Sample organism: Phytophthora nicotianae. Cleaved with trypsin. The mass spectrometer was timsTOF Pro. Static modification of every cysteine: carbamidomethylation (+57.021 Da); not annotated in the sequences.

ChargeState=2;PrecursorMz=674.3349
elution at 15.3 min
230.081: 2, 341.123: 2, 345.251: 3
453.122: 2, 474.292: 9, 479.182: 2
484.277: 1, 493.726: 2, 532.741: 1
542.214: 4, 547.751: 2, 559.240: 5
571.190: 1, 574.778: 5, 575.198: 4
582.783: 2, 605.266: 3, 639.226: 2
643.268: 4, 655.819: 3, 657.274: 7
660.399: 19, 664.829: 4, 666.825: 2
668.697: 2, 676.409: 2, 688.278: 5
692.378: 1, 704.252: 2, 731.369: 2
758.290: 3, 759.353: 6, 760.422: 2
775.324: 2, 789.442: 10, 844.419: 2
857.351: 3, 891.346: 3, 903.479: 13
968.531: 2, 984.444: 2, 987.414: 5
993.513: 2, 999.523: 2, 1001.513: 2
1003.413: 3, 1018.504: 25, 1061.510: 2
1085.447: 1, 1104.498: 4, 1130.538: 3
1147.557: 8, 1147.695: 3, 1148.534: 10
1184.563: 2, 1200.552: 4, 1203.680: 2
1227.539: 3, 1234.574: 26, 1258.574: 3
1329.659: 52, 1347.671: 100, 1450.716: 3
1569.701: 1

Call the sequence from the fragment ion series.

The uncharged mass of the precursor at m/z 674.3349 (2+) is 1346.655 Da.

Start at 19.018 (water plus a proton) and follow the y series from the C-terminus:
y ion 345.251: +326.233 = unidentified residues
y ion 474.292: +129.041 = E
y ion 660.399: +186.107 = a gap that fits S + V (order open)
y ion 789.442: +129.043 = E
y ion 903.479: +114.037 = N
y ion 1018.504: +115.025 = D
y ion 1147.557: +129.053 = E
y ion 1234.574: +87.017 = S
The whole peptide (MH+) lies 113.09 above the last y ion, matching L/I

b ladder, starting at 1.007 for a proton, read from the N-terminus:
b ion 559.240: +558.233 = unidentified residues
b ion 688.278: +129.038 = E
b ion 775.324: +87.046 = S

Given the precursor mass, the b ion at 775.324 and the y ion at 474.292 break bonds that are 99.05 apart: V

That gives LSEDNESVE(326.233 Da); these steps do not settle the rest. Read L as L or I.

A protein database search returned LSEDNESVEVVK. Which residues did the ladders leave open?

326.233: VVK, 326.232 by calculation
Calculated mass 1346.657 Da; observed 1346.655 Da.

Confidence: confident, 99%
Annotation:
1347.671 p
1234.574 y(11)
1018.504 y(9)
660.399 y(6)
903.479 y(8)
789.442 y(7)
474.292 y(4)
1147.557 y(10)
688.278 b(6)
559.240 b(5)
542.214 b(5)-17
1130.538 y(10)-17
857.351 b(8)-17
1003.413 b(9)
758.290 b(7)-17
345.251 y(3)
775.324 b(7)
1085.447 b(10)-17